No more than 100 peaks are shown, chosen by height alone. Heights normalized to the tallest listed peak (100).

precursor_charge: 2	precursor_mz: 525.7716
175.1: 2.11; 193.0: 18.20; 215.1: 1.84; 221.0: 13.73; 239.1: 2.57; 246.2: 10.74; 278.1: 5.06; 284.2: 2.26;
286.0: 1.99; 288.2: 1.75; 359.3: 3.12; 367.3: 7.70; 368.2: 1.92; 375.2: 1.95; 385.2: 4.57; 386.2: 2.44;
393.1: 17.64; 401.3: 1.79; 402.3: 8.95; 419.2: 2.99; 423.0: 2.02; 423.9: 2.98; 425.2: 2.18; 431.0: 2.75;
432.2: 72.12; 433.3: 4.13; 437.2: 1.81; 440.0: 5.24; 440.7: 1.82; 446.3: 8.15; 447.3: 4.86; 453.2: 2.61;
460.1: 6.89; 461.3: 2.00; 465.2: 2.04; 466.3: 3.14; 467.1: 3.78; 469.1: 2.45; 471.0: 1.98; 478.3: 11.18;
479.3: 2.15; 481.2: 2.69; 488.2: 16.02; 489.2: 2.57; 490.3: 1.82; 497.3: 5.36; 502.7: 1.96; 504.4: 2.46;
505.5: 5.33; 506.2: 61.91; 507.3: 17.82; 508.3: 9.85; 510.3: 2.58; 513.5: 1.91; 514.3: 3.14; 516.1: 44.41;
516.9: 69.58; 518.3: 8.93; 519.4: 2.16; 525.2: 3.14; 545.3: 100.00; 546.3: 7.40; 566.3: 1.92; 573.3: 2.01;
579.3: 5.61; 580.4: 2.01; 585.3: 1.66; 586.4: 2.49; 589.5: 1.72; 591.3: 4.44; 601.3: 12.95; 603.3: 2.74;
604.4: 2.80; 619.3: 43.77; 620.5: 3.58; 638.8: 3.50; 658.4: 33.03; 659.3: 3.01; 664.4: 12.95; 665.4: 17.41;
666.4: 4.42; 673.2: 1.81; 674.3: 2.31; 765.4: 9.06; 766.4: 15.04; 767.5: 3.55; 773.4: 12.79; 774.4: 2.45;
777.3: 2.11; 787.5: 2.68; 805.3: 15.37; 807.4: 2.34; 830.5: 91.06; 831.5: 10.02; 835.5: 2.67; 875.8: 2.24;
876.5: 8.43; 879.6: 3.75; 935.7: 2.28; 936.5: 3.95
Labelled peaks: y1 = 175.1, y2 = 246.2, y3 = 432.2, y4 = 545.3, y5 = 658.4, y6 = 773.4, y7 = 830.5, b2 = 221.0, b3 = 278.1, b4 = 393.1, b5 = 506.2, b6 = 619.3, b7 = 805.3, b8 = 876.5, b4-H2O = 375.2, b5-H2O = 488.2, b6-H2O = 601.3, b7-H2O = 787.5, a2 = 193.0, a5 = 478.3, a6 = 591.3, a7 = 777.3, parent-H2O^2+ = 516.9, y3 isotope = 433.3, b5-H2O isotope = 489.2, b5 isotope = 507.3, y4 isotope = 546.3, b6 isotope = 620.5, y5 isotope = 659.3, y6 isotope = 774.4, y7 isotope = 831.5
Candidate peptides:
1. GYGDIIWAR (secure)
Precursor error: -0.7 ppm | Bonds covered: 7 of 8 | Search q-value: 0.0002 | Precursor neutral mass: 1049.529 Da | Residues the ladder does not order: G1-Y2

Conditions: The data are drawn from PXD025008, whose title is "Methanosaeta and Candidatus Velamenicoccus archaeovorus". Sample conditions: run type: fraction series; organism: Methanosaeta and Candidatus Velamenicoccus archaeovorus (enrichment culture); material: cells; medium: methanogenic medium with limonene as carbon source; extract: 10 000 S pellet (10kS cells); fraction: gel slice 01. The peptides come from proteins digested with trypsin. Spectra were recorded on LTQ Orbitrap Velos using CID fragmentation. Fragment masses are of low resolution, good to about 0.5 m/z.